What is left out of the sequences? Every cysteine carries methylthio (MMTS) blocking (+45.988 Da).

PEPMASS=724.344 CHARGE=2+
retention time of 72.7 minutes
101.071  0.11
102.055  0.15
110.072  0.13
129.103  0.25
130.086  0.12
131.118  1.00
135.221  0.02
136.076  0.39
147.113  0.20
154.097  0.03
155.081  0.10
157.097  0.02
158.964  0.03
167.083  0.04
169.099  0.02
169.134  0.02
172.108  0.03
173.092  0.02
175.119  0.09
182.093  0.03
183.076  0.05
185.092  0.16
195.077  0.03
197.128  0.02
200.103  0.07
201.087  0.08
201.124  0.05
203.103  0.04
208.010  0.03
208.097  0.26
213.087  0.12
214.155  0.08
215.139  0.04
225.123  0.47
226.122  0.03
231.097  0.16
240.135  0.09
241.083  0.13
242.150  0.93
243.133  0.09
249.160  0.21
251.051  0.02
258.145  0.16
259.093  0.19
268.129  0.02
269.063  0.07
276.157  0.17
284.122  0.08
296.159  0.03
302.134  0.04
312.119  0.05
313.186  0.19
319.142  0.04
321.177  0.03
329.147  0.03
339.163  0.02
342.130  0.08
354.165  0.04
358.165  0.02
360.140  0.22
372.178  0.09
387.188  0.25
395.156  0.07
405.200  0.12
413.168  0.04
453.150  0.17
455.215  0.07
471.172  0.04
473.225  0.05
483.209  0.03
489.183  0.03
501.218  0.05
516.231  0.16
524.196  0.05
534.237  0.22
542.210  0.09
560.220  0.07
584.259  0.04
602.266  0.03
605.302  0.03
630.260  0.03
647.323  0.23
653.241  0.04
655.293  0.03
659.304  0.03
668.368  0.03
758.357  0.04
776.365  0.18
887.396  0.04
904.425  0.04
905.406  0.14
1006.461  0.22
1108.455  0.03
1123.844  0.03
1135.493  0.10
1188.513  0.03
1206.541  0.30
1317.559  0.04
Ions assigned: [(147.113, "y1+"), (276.157, "y2+"), (405.200, "y3+"), (534.237, "y4+"), (647.323, "y5+"), (776.365, "y6+"), (905.406, "y7+"), (1006.461, "y8+"), (1135.493, "y9+"), (1206.541, "y10+"), (242.150, "b2+"), (313.186, "b3+"), (129.103, "y1-H2O+"), (130.086, "y1-NH3+"), (258.145, "y2-H2O+"), (387.188, "y3-H2O+"), (516.231, "y4-H2O+"), (758.357, "y6-H2O+"), (887.396, "y7-H2O+"), (1188.513, "y10-H2O+"), (1317.559, "y11-NH3+"), (225.123, "b2-NH3+"), (296.159, "b3-NH3+"), (655.293, "b6-NH3+"), (214.155, "a2+"), (172.108, "internal QA-CO"), (173.092, "internal AE-CO"), (183.076, "internal AE-H2O"), (200.103, "internal QA"), (201.087, "internal AE"), (203.103, "internal ET-CO"), (213.087, "internal ET-H2O"), (215.139, "internal EL-CO"), (231.097, "internal ET"), (241.083, "internal EE-H2O"), (243.133, "internal EL"), (259.093, "internal EE"), (284.122, "internal AET-H2O"), (302.134, "internal AET"), (329.147, "internal QAE"), (342.130, "internal ETE-H2O"), (354.165, "internal EEL-H2O"), (360.140, "internal ETE"), (372.178, "internal EEL"), (473.225, "internal TEEL"), (489.183, "internal ETEE"), (501.218, "internal EELE"), (101.071, "imm Q"), (102.055, "imm E")]
Best candidate: LQAETEELEEEK, probability 99%
Theoretical neutral mass: 1446.6726 Da | Share of listed intensity explained: 62% | Observed mass: 1446.673 Da

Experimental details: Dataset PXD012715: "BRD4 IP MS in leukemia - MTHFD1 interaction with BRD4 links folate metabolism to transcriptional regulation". Species of origin: Homo sapiens. Experimental condition: strain: MV4-11; material: nuclear extract of leukemia cells; treatment: anti-BRD4 pull-down; extract: BRD4 immunopurification, on-bead digest. The protease used was trypsin. Fragmentation by HCD; spectra measured on Q Exactive.